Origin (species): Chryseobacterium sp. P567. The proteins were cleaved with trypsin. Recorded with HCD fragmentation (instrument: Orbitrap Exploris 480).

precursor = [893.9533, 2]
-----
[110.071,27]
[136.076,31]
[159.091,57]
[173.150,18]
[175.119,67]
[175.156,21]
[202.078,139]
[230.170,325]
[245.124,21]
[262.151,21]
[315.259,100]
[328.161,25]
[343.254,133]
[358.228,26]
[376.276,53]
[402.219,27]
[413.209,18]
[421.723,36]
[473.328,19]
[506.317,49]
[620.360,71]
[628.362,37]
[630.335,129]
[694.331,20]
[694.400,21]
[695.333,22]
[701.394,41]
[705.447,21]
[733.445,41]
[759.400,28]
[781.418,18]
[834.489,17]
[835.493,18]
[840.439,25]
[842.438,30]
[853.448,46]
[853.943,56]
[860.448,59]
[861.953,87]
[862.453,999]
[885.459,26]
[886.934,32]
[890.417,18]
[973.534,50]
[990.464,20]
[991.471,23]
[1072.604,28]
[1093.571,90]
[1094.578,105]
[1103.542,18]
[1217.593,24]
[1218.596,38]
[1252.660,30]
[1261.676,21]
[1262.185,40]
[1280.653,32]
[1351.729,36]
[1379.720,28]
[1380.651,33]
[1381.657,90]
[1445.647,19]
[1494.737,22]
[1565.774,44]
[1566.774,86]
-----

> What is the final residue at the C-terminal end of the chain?
It is arginine (R).

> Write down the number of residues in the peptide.
13 residues long.

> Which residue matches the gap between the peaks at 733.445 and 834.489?
The difference is 101.044, which corresponds to threonine (T), residue mass 101.048.

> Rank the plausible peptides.
(+229.16)-IYNLTGSDWVM(+15.99)SR (99%)

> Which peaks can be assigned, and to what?
136.076 [imm(Y)], 159.091 [imm(W)], 175.119 [y1], 230.170 [whole tag], 245.124 [y2-NH3], 262.151 [y2], 315.259 [a1], 343.254 [b1], 506.317 [b2], 620.360 [b3], 630.335 [y5-CH4SO], 694.331 [y5], 705.447 [a4], 733.445 [b4], 834.489 [b5], 835.493 [b5 M+1], 861.953 [precursor-CH4SO++], 990.464 [y9-CH4SO], 991.471 [y9-CH4SO M+1], 1093.571 [b8], 1094.578 [b8 M+1], 1103.542 [y10-CH4SO], 1217.593 [y11-CH4SO], 1380.651 [y12-CH4SO]

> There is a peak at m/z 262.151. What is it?
You are looking at y2 at m/z 262.151, which corresponds to the last 2 residues (SR), charge 1+.

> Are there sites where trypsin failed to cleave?
There are none.

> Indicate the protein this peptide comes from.
Carbonic anhydrase (EG352_16525, A0A1Z3W733, Chryseobacterium indologenes), residues 207 to 219; it is shared, with other genes numbering 1.

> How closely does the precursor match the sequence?
Theory gives m/z 893.9534; the error is then -0.1 ppm.